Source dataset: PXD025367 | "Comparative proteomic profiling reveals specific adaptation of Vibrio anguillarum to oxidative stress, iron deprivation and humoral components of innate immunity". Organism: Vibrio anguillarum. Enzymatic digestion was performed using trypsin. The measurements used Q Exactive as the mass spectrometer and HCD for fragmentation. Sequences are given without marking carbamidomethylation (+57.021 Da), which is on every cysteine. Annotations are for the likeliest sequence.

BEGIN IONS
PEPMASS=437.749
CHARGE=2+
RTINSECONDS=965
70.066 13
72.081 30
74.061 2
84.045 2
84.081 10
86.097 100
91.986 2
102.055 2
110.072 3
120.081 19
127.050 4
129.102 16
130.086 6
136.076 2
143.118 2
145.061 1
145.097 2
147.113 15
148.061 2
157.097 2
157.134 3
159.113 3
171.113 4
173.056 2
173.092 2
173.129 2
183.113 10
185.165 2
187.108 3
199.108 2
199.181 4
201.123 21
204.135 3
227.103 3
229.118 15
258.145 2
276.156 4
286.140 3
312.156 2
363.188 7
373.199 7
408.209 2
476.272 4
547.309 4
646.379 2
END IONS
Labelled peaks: 72.08 Imm-V | 84.05 Imm-E-H2O | 84.08 Imm-K-NH3 | 86.10 Imm-L/I | 102.06 Imm-E | 129.10 y1-H2O | 130.09 y1-NH3 | 143.12 int VA-CO | 147.11 y1 | 171.11 int VA | 201.12 a2 | 229.12 b2 | 258.15 y2-H2O | 276.16 y2 | 286.14 int DVA | 363.19 y3 | 476.27 y4 | 547.31 y5 | 646.38 y6
Candidates:
* LDVALSEK - 99%
Modified residues: none; Formula: C38H67N9O14; Calculated mass: 873.4807 Da; Bond coverage: 6 of 7; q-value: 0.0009; Measured neutral mass: 873.483 Da; Residues the ladder does not order: L1-D2